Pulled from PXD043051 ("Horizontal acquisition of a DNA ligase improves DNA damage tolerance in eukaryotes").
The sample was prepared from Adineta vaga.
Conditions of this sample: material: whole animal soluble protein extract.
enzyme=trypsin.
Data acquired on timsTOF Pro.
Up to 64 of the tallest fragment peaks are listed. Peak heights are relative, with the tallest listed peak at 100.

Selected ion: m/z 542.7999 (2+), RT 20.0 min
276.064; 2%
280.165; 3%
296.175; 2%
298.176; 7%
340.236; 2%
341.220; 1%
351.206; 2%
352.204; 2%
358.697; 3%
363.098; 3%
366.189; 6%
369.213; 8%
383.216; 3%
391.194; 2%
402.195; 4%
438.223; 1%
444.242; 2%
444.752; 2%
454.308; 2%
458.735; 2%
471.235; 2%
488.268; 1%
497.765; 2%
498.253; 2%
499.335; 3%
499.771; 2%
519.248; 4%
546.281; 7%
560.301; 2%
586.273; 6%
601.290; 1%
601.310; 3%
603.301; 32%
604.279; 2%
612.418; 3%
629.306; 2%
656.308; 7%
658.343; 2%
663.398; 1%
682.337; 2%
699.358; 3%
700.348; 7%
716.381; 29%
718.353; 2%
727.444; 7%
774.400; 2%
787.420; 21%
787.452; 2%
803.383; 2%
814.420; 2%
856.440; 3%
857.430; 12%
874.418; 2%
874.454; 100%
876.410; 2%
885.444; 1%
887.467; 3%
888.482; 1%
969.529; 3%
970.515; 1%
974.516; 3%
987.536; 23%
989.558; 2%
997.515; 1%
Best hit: PISALGYHAR
P(correct): 0.99
Bonds covered: 7 of 9 | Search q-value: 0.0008 | Neutral mass: 1083.585 Da
Peak identities:
* 280.17 = b(3)-H2O+
* 298.18 = b(3)+
* 341.22 = a(4)+
* 351.21 = b(4)-H2O+
* 358.70 = y(6)++
* 366.19 = y(3)-NH3+
* 369.21 = b(4)+
* 383.22 = y(3)+
* 471.24 = int. LGYH
* 546.28 = y(4)+
* 586.27 = y(5)-NH3+
* 603.30 = y(5)+
* 699.36 = y(6)-NH3+
* 716.38 = y(6)+
* 787.42 = y(7)+
* 856.44 = y(8)-H2O+
* 857.43 = y(8)-NH3+
* 874.45 = y(8)+
* 969.53 = y(9)-H2O+
* 970.52 = y(9)-NH3+
* 987.54 = y(9)+